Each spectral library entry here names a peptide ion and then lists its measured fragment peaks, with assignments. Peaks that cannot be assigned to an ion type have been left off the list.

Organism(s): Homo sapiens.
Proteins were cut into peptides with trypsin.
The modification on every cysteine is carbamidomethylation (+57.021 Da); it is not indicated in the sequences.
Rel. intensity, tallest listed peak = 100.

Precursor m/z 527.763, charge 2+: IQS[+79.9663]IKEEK
843.4596 ... 100 = y7-H3PO4
1054.5182 ... 79 = parent
813.3758 ... 71 = y6
715.3979 ... 66 = y6-H3PO4
462.7099 ... 36 = y7-NH3++
471.2202 ... 30 = y7++
923.4187 ... 23 = y7-H2O
646.3795 ... 21 = y5
533.2947 ... 18 = y4
462.2156 ... 15 = y7-H2O++
810.4256 ... 12 = b7-H3PO4
519.2534 ... 11 = parent-NH3++
276.1604 ... 10 = y2
681.3914 ... 7 = b6-H3PO4
424.2614 ... 7 = b4-H3PO4
409.1486 ... 6 = b3
405.1960 ... 5 = y3
Confidence in the match: good, 95%